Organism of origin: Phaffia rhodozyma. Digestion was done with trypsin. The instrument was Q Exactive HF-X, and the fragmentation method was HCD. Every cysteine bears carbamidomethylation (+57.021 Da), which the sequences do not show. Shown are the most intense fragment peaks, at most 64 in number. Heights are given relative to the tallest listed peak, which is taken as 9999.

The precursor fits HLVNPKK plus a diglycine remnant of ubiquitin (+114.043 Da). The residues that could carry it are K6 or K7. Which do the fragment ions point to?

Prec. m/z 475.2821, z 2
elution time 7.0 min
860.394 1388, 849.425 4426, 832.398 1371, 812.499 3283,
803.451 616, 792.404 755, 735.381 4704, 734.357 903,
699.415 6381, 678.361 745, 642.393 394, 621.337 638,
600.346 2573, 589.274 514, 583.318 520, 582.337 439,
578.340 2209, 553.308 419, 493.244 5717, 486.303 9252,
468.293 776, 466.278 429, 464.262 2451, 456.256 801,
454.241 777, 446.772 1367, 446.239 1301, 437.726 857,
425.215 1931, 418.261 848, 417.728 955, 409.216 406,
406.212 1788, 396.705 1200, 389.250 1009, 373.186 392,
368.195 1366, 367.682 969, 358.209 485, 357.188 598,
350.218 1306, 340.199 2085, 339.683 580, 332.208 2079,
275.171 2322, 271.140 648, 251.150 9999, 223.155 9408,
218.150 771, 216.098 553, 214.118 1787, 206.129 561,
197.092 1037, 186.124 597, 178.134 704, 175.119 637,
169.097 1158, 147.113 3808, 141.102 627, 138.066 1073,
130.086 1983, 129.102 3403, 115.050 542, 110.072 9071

It is K6, and not K7, that fits y1 at 147.113 and b6 at 803.451. K6 bears the modification, and the peptide is HLVNPK(+114.04)K.

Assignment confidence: very strong
Identified fragments:
251.150	b2
223.155	a2
486.303	y3
110.072	immonium H
699.415	y5
147.113	y1
129.102	y1-H2O
812.499	y6
600.346	y4
464.262	b4
340.199	int(PK(+114.04))
332.208	b3-H2O
130.086	y1-NH3
214.118	int(VN)
350.218	b3
389.250	y2
454.241	int(NPK(+114.04))
468.293	y3-H2O
803.451	b6
186.124	int(VN-CO)
583.318	y4-NH3
582.337	y4-H2O
466.278	precursor-H2O++
553.308	int(VNPK(+114.04))